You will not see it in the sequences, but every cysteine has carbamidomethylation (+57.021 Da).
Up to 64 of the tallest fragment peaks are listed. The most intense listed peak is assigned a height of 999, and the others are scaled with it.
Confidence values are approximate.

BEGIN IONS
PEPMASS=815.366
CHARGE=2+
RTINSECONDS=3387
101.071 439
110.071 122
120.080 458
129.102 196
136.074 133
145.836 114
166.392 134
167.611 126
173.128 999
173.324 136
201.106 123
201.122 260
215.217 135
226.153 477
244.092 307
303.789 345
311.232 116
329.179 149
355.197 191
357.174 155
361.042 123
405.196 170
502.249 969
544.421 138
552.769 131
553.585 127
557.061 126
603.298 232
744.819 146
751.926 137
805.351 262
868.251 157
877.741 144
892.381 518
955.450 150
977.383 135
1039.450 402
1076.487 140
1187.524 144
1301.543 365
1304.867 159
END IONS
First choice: SLQDFFSSDTPKEE [near certain, 99%]
PTMs: none | Calculated mass: 1628.7206 Da | Matched intensity: 64% | Bond coverage: 8 of 13 | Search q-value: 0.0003 | Residues whose order the peaks leave open: S1-L2, D4-F5, S8-D9, K12-E14
Fragment ions: 405.196 -> y3, 502.249 -> y4, 603.298 -> y5, 805.351 -> y7, 892.381 -> y8, 1039.450 -> y9, 1301.543 -> y11, 201.122 -> b2, 329.179 -> b3, 173.128 -> a2, 226.153 -> internal-PK, 244.092 -> internal-QD, 355.197 -> internal-PKE, 357.174 -> internal-LQD, 101.071 -> immonium Q, 120.080 -> immonium F

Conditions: The sample derives from Actinia fragacea. Conditions of this sample: extract: SDT buffer protein extract, trypsin digest. The peptides result from digestion with trypsin. Instrument: Q Exactive HF, HCD.